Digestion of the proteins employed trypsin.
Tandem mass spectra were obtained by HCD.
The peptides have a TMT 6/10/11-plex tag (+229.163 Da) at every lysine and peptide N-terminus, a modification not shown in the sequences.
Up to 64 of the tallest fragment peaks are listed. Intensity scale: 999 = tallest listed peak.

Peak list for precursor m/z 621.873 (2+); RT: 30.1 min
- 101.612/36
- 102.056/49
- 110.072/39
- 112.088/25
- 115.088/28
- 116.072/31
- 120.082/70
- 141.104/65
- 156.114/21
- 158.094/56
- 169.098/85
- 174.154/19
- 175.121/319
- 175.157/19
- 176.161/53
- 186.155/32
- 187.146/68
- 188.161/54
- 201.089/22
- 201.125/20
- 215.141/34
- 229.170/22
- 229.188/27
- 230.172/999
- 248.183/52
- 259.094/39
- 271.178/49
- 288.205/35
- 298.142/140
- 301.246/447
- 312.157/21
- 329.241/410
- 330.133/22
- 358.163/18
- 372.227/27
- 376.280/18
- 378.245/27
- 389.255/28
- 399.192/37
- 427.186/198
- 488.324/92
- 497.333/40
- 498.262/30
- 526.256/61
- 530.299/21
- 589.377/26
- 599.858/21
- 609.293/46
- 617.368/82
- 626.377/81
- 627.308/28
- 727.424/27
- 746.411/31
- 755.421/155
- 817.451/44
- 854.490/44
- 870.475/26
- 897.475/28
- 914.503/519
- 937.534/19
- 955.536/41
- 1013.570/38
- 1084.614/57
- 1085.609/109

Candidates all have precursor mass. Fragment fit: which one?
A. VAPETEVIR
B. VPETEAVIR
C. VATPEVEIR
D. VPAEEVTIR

It is D, VPAEEVTIR. Matching the b and y ions to the spectrum gives 10 for A, 6 for B, 6 for C and 14 for D.

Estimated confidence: near certain, 99%
Peak identities: 102.06: immonium E, 112.09: immonium R-NH3, 141.10: int PA-CO, 158.09: y1-NH3, 169.10: int PA, 175.12: y1, 187.15: int TI-CO, 201.09: int AE, 201.13: int VT, 215.14: int TI, 230.17: intact tag, 259.09: int EE, 271.18: y2-NH3, 288.21: y2, 298.14: int PAE, 301.25: a1, 329.24: b1, 330.13: int AEE, 358.16: int EEV, 372.23: y3-NH3, 389.26: y3, 427.19: int PAEE, 488.32: y4, 497.33: b3, 526.26: int PAEEV, 617.37: y5, 626.38: b4, 627.31: int PAEEVT, 727.42: a5, 746.41: y6, 755.42: b5, 817.45: y7, 854.49: b6, 897.48: y8-NH3, 914.50: y8, 937.53: b7-H2O, 955.54: b7